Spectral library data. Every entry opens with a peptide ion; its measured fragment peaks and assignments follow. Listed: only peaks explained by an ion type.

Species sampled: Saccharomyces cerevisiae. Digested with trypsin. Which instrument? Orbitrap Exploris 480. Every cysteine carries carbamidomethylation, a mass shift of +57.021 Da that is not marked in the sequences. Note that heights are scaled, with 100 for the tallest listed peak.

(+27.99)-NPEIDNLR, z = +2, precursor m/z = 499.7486
102.05 1 imm E
112.09 1 imm R-NH3
115.05 1 a1
158.09 2 y1-NH3
175.12 15 y1
199.11 18 internal-PE-CO
212.10 12 a2
223.07 3 b2-NH3
227.10 19 internal-PE
228.13 1 internal-NL
230.08 3 internal-DN
240.10 28 b2
271.18 2 y2-NH3
288.20 4 y2
340.19 2 internal-PEI
341.14 8 a3
343.16 4 internal-IDN
352.11 17 b3-NH3
369.14 10 b3
385.22 3 y3-NH3
402.24 26 y3
419.72 21 y7-H2O²⁺
428.73 26 y7²⁺
491.23 5 parent-NH3²⁺
517.27 58 y4
612.34 1 y5-H2O
613.33 2 y5-NH3
630.36 100 y5
741.39 44 y6-H2O
759.40 62 y6
856.46 4 y7
Estimated probability: 85%

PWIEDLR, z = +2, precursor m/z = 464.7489
158.09 3 y1-NH3
159.09 18 imm W
175.12 17 y1
256.14 51 a2
271.18 7 y2-NH3
284.14 38 b2
288.20 100 y2
358.16 4 internal-IED
397.22 3 b3
403.23 8 y3
532.27 22 y4
645.36 92 y5
831.44 95 y6
Estimated probability: 99%

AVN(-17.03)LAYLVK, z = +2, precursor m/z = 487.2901
129.10 19 y1-H2O
130.09 17 y1-NH3
136.08 40 imm Y
143.12 100 a2
147.11 28 y1
171.11 14 b2
228.17 4 y2-H2O
235.11 1 internal-AY
246.18 19 y2
249.16 3 internal-YL-CO
268.13 10 b3
277.16 8 internal-YL
282.14 6 internal-N(-17.03)LA
348.19 5 internal-LAY
359.27 12 y3
381.21 12 b4
424.26 4 a5
445.21 32 internal-N(-17.03)LAY
452.25 5 b5
522.33 21 y4
593.37 3 y5
615.32 4 b6
706.46 2 y6
728.40 4 b7
786.44 2 y7-NH3
803.47 69 y7
902.53 16 y8
Estimated probability: 90%